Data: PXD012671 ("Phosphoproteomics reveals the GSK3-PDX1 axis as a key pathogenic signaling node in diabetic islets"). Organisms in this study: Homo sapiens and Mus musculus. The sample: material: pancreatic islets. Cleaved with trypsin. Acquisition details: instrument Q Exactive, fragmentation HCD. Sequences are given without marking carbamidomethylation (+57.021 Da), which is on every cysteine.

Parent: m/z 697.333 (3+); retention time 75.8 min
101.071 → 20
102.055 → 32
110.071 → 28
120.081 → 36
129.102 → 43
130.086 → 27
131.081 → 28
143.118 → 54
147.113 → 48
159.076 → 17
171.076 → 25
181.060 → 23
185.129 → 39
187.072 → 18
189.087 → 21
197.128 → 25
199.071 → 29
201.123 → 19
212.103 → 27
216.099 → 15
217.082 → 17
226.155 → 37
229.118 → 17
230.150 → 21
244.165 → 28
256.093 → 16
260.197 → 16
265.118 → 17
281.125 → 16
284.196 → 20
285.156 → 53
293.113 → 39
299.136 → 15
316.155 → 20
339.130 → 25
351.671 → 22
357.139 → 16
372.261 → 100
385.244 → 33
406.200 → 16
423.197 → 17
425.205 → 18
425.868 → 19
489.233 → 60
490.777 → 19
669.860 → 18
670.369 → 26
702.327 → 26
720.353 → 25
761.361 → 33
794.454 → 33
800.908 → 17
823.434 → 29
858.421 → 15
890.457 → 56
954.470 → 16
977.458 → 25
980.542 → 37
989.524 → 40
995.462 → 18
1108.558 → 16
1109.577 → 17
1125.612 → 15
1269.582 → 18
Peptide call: ESGTDDFNVW(diox)IGLHDPKK
Posterior probability: 0.40
Neutral mass: 2088.977 Da
Ions assigned:
- 147.113: y1
- 372.261: y3
- 794.454: y7
- 1125.612: y9
- 669.860: y11^2+
- 800.908: y13^2+
- 858.421: y14^2+
- 217.082: b2
- 129.102: y1-H2O
- 130.086: y1-NH3
- 199.071: b2-H2O
- 256.093: b3-H2O
- 357.139: b4-H2O
- 102.055: a1
- 189.087: a2
- 284.196: int IGL
- 423.197: int GLHD
- 110.071: H immonium
- 120.081: F immonium